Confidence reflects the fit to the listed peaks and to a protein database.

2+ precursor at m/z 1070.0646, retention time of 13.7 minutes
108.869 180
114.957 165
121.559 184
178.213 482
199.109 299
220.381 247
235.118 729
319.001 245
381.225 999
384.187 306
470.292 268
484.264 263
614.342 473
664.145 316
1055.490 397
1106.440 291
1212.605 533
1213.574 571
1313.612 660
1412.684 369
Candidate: GTVSGVLLVTPNNIMFDPHK - 90%
Modified residues: none; Calculated mass: 2138.1194 Da; Mass error: -2.2 ppm; Explained intensity: 44%; Cleavages seen: 4 of 19; Neutral mass: 2138.115 Da
Explained peaks: y3 (381.225), int. PH (235.118), y11 (1313.612), b7 (614.342), y12 (1412.684), b5-H2O (384.187)

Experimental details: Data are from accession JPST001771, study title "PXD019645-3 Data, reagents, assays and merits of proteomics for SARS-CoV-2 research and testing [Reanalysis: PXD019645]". Experimental condition: material: cells. Enzyme: trypsin. The instrument used was Orbitrap Fusion Lumos.